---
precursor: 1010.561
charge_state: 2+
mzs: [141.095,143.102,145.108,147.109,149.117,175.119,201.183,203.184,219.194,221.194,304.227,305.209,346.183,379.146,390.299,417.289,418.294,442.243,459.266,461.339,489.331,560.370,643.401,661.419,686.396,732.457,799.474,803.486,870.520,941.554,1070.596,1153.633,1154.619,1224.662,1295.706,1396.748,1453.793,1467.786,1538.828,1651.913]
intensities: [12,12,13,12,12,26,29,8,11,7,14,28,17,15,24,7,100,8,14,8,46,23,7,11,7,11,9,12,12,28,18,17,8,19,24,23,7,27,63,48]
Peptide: [iTRAQ8plex]-IAATAAM[Oxidation]EAALQVIGNR (99%)
Mods: an iTRAQ 8-plex tag on the N-terminus and oxidation on M7
Monoisotopic mass: 2019.1090 Da
Share of listed intensity explained: 70%
Bond coverage: 14 of 16
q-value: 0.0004
Observed mass: 2019.107 Da
Fragment matches:
ion	m/z
y1	175.119
y3	346.183
a1	390.299
b1	418.294
y4-NH3	442.243
y4	459.266
a2	461.339
b2	489.331
b3	560.370
b4-H2O	643.401
b4	661.419
y6	686.396
b5	732.457
y7	799.474
b6	803.486
y8	870.520
y9	941.554
y10	1070.596
y11-CH4SO	1153.633
y12-CH4SO	1224.662
y13-CH4SO	1295.706
y14-CH4SO	1396.748
y15-CH4SO	1467.786
y16-CH4SO	1538.828

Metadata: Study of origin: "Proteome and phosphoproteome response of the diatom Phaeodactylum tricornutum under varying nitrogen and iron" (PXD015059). The sample was obtained from Phaeodactylum tricornutum. Experimental condition: material: cells. Enzyme: trypsin. The instrument was LTQ Orbitrap Velos.